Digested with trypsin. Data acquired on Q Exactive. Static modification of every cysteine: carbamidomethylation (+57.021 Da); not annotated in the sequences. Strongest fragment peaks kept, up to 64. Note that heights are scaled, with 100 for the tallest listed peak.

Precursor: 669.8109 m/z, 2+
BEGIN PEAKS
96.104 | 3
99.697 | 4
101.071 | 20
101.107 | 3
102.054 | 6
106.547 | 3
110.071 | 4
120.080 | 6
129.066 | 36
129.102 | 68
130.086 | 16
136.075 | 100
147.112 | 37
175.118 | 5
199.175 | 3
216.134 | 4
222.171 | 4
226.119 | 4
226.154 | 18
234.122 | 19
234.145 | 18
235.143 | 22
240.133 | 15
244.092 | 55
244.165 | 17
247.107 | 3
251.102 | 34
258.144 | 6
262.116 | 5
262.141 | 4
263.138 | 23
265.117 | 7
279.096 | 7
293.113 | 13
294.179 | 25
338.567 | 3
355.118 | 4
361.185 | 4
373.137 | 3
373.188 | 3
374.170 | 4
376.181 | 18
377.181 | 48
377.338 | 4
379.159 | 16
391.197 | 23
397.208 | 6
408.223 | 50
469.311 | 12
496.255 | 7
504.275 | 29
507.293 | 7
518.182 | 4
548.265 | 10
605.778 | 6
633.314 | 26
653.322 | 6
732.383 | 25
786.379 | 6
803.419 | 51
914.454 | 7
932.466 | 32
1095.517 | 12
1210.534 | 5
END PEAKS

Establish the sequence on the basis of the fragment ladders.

Precursor m/z = 669.8109, charge = 2+, neutral mass = 1337.607 Da.

y series | from C-terminus | start H2O + H+ (19.018):
y1 147.112: +128.094 = K
y2 262.141: +115.029 = D
y3 376.181: +114.040 = N
y4 504.275: +128.094 = K
y5 633.314: +129.039 = E
y6 732.383: +99.069 = V
y7 803.419: +71.036 = A
y8 932.466: +129.047 = E
y9 1095.517: +163.051 = Y
y10 1210.534: +115.017 = D
The last y ion falls 128.08 short of MH+, which corresponds to maybe K

For the b series, read from the N-terminus and start from a proton (1.007):
b? 129.066: +128.059 = possibly Q, or A + G
b? 244.092: +115.026 = D

Result: (128.059 Da)DYEAVEKNDK, incomplete where a mass is shown.

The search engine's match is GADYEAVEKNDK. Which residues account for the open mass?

GA accounts for the 128.059 gap (calc. 128.059).
Its calculated mass is 1337.610 Da, and the precursor gives 1337.607.

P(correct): 99%
Ions assigned: 147.11 y1, 262.14 y2, 376.18 y3, 504.28 y4, 633.31 y5, 732.38 y6, 803.42 y7, 932.47 y8, 1095.52 y9, 548.27 y9++, 1210.53 y10, 605.78 y10++, 129.07 b2, 244.09 b3, 129.10 y1-H2O, 130.09 y1-NH3, 914.45 y8-H2O, 518.18 b5-H2O, 101.07 a2, 240.13 int(EK-H2O), 251.10 int(DY-CO), 258.14 int(EK), 265.12 int(YE-CO), 279.10 int(DY), 293.11 int(YE), 101.11 imm K, 102.05 imm E, 136.08 imm Y